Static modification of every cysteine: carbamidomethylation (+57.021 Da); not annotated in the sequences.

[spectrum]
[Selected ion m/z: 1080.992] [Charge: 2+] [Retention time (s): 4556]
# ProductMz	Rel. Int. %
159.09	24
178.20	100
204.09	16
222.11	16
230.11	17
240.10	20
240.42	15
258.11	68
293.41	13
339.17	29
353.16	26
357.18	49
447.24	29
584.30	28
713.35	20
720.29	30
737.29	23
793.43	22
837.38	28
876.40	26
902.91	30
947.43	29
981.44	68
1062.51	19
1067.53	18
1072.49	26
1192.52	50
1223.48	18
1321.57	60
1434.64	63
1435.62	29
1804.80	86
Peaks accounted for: 447.24 [y(3) +HYK], 584.30 [y(4) +H], 713.35 [y(5) +E], 876.40 [y(6) +Y], 947.43 [y(7) +A], 1192.52 [y(9) +NM], 1321.57 [y(10) +E], 1434.64 [y(11) +L], 1804.80 [y(14) +PSW], 902.91 [y(14)(2+)], 258.11 [b(2) +QE], 357.18 [b(3) +V], 240.10 [b(2)-H2O], 339.17 [b(3)-H2O], 230.11 [a(2)], 1072.49 [parent-NH3(2+)], 159.09 [immonium W]
Ranked matches:
#1 QEVPSWLENMAYEHHYK (prob. 99%)
Modifications: none | Molecular formula: C98H137N25O29S | Bonds covered: 10 of 16 | Residues whose order the peaks leave open: Q1-E2, P4-W6, N9-M10, H15-K17

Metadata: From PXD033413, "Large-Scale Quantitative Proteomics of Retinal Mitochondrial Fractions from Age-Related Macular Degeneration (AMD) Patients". The biological material was derived from Homo sapiens. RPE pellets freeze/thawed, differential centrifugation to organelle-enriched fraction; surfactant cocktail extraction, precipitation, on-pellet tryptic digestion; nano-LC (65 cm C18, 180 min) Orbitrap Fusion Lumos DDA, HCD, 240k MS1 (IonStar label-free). Sample conditions: material: retinal pigment epithelium, organelle-enriched fraction; clinical group: early AMD (Minnesota Grading System stage 2). The sample was digested using trypsin. MS/MS acquired on Orbitrap Fusion Lumos.